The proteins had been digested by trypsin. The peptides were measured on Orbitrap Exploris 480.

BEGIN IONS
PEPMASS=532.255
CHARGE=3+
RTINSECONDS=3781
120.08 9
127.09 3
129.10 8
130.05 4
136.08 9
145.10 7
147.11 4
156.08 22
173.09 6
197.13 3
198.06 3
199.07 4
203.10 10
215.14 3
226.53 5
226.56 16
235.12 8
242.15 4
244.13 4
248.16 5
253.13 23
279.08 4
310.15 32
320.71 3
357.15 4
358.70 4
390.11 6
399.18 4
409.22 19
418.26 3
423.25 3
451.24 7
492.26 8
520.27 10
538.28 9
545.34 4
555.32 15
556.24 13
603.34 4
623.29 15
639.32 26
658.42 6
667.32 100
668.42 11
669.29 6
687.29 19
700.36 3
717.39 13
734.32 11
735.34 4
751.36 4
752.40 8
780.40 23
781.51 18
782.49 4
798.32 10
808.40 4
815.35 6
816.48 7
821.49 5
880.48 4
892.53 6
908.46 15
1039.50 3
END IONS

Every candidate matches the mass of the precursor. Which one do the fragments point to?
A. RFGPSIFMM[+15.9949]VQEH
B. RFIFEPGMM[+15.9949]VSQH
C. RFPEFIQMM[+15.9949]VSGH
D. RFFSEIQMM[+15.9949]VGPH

(D)
Matched b and y ion counts: 1 for A, 1 for B, 1 for C and 12 for D.

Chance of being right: 98%
Peak annotations: 120.08 immonium F, 156.08 y_1, 235.12 y_2-H2O, 242.15 IQ internal, 253.13 y_2, 279.08 MM[+15.9949] internal, 310.15 y_3, 409.22 y_4, 423.25 a_3, 451.24 b_3, 492.26 y_5-CH4SO, 520.27 b_4-H2O, 538.28 b_4, 623.29 y_6-CH4SO, 639.32 a_5, 667.32 b_5, 687.29 y_6, 751.36 y_7-CH4SO, 752.40 a_6, 780.40 b_6, 798.32 y_7-NH3, 815.35 y_7, 908.46 b_7, 1039.50 b_8